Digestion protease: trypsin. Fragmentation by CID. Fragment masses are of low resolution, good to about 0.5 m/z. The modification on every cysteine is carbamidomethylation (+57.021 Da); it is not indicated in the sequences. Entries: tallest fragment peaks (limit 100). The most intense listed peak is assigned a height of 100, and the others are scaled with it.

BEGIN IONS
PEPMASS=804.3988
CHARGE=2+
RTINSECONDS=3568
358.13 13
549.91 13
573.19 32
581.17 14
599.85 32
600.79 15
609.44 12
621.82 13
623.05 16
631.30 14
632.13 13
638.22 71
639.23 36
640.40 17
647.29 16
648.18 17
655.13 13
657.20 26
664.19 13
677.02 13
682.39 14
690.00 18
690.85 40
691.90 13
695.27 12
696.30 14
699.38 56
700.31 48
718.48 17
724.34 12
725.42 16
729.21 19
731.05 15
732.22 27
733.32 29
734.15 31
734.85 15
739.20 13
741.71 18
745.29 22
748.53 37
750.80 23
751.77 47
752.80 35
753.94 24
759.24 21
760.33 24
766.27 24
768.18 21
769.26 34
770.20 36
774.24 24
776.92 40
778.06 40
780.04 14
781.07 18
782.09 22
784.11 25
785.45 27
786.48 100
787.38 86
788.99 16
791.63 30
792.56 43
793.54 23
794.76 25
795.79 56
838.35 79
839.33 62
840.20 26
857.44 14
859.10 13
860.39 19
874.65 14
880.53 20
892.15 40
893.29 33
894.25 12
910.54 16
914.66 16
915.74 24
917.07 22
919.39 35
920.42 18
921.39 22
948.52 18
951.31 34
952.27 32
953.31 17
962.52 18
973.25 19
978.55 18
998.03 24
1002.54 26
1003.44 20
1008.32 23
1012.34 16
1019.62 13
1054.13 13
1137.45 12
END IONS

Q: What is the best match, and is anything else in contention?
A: LDELEGISIGNYER (0.99)

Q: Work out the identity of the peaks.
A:
y4 581.17
y5 638.22
y7 838.35
y8 951.31
y9 1008.32
y10 1137.45
b3 358.13
b6 657.20
b7 770.20
b8 857.44
y5+i 639.23

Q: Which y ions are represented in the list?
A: y4, y5, y7, y8, y9 and y10.

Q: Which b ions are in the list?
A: b3, b6, b7 and b8.

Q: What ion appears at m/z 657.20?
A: m/z 657.20: b6, the first 6 residues (LDELEG), charge 1+.

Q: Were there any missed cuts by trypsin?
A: There are none.